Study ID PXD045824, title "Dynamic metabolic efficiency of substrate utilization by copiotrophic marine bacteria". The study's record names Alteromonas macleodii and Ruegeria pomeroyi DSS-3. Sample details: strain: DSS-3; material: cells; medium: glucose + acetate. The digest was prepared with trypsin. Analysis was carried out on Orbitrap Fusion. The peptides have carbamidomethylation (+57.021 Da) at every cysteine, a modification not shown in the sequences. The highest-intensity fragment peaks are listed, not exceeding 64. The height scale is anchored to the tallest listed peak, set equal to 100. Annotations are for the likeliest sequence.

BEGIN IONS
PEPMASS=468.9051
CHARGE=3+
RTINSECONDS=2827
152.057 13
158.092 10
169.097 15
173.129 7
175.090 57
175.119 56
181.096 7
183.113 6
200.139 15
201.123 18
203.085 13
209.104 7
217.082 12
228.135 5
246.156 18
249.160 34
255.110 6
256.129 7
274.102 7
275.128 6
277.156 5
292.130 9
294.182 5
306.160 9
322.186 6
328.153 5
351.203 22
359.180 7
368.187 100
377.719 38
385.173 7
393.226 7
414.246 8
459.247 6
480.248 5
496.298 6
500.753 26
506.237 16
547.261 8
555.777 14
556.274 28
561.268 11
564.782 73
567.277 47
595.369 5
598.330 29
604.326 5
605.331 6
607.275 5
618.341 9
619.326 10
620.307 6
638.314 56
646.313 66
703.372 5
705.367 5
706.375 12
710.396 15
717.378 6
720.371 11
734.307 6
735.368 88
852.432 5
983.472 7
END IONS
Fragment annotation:
y1+ 175.119
y2+ 246.156
y4+ 414.246
y6+ 598.330
y7++ 377.719
y9++ 500.753
y10++ 564.782
y11++ 646.313
b2+ 277.156
y1-NH3+ 158.092
y8-NH3+ 852.432
y9-NH3+ 983.472
y10-H2O++ 555.777
y10-NH3++ 556.274
a2+ 249.160
internal-SPA 256.129
Ranked matches:
- IYQMDRPSPAAR (0.99)
Mods: none
Formula: C60H97N19O18S
Calculated monoisotopic mass: 1403.6980 Da
Precursor mass error: -3.2 ppm
Backbone bonds with an ion: 8 of 11
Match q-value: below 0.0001
From protein: DNA mismatch repair protein MutL (mutL, Q5LN50)
Protein positions: 373-384
Organism: Ruegeria pomeroyi
Probable co-eluting peptide: AMPASEGFK (2+, m/z 469.23): b2+ 203.085, y2+ 294.182, y3+ 351.203, y4+ 480.248, y5+ 567.277, y6+ 638.314, y7+ 735.368